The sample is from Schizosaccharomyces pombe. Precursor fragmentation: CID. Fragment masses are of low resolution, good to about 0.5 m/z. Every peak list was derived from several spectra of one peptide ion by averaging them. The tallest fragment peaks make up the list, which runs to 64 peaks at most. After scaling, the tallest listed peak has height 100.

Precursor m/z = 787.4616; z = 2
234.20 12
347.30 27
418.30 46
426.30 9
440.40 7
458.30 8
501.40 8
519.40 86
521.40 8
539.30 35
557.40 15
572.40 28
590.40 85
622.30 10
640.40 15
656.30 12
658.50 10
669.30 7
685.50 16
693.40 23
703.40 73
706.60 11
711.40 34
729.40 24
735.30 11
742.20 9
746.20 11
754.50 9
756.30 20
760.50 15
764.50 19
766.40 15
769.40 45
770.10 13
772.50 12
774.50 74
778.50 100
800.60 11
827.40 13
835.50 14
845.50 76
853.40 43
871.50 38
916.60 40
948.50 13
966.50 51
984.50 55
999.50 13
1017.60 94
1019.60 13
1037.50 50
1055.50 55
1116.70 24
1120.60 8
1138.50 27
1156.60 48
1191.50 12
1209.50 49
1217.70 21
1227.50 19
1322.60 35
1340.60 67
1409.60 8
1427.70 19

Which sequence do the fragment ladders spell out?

Precursor m/z 787.4616 at 2+ works out to 1572.909 Da neutral mass.

y ladder from the C-terminus, baseline water + proton = 19.018:
y2 234.20: +215.18 = a mass that would fit K/Q + S, or N + T
y3 347.30: +113.10 = L/I
y4 418.30: +71.00 = A
y5 519.40: +101.10 = T
y6 590.40: +71.00 = A
y7 703.40: +113.00 = L/I
y8 774.50: +71.10 = A
y9 845.50: +71.00 = A
y10 916.60: +71.10 = A
y11 1017.60: +101.00 = T
y12 1116.70: +99.10 = V
y13 1217.70: +101.00 = T
Remainder from the last y ion to MH+: 356.22 = an open gap

We read the b series from the N-terminus, starting from a proton (1.007):
b(n) 458.30: +457.29 = an open gap
b(n) 557.40: +99.10 = V
b(n) 658.50: +101.10 = T
b(n) 729.40: +70.90 = A
b(n) 800.60: +71.20 = A
b(n) 871.50: +70.90 = A
b(n) 984.50: +113.00 = L/I
b(n) 1055.50: +71.00 = A
b(n) 1156.60: +101.10 = T
b(n) 1427.70: +271.10 = a mass that would fit D + R
Gap from the last b ion to MH+ - H2O: 128.21 = K/Q

From b 1427.70, y 234.20 and the neutral mass: 86.98 = S

What the steps support is (356.22 Da)TVTAAALATALS(K/Q); they leave the rest open. Leu and Ile weigh the same, so both are written L.

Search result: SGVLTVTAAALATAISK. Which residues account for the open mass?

The gap of 356.22 is SGVL, calculated 356.206.
Calculated mass 1572.909 Da; observed 1572.909 Da.

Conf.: firm
Fragment matches: 234.20 y2+; 347.30 y3+; 418.30 y4+; 440.40 b5-H2O+; 458.30 b5+; 501.40 y5-H2O+; 519.40 y5+; 539.30 b6-H2O+; 557.40 b6+; 572.40 y6-H2O+; 590.40 y6+; 640.40 b7-H2O+; 658.50 b7+; 685.50 y7-H2O+; 703.40 y7+; 706.60 y15-H2O++; 711.40 b8-H2O+; 729.40 b8+; 772.50 a9+; 774.50 y8+; 778.50 parent-H2O++; 800.60 b9+; 845.50 y9+; 871.50 b10+; 916.60 y10+; 984.50 b11+; 999.50 y11-H2O+; 1017.60 y11+; 1055.50 b12+; 1116.70 y12+; 1156.60 b13+; 1217.70 y13+; 1427.70 b16+